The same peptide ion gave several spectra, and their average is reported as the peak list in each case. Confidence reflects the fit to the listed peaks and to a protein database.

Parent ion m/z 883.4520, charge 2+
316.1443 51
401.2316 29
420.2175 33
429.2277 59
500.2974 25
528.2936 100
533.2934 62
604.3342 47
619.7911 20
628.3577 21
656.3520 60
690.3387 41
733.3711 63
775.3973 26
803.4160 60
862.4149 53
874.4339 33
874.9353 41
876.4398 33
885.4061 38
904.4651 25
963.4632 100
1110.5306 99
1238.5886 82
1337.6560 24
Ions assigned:
316.1443 b3+
401.2316 a4+
420.2175 y4+
429.2277 b4+
500.2974 a5+
528.2936 b5+
533.2934 y5+
604.3342 y6+
619.7911 y11++
628.3577 a6+
656.3520 b6+
733.3711 y7+
803.4160 b7+
862.4149 y8+
874.4339 p-H2O++
874.9353 p-NH3++
904.4651 b8+
963.4632 y9+
1110.5306 y10+
1238.5886 y11+
1337.6560 y12+
Likeliest peptide: LSDLVQFTEEALTGSR
Confidence: firm, 99%
PTMs: none
Chemical formula: C76H124N20O28
Monoisotopic mass: 1764.8894 Da
Explained intensity: 89%

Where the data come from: Material from Zea mays was analysed. For these spectra the fragmentation method was CID.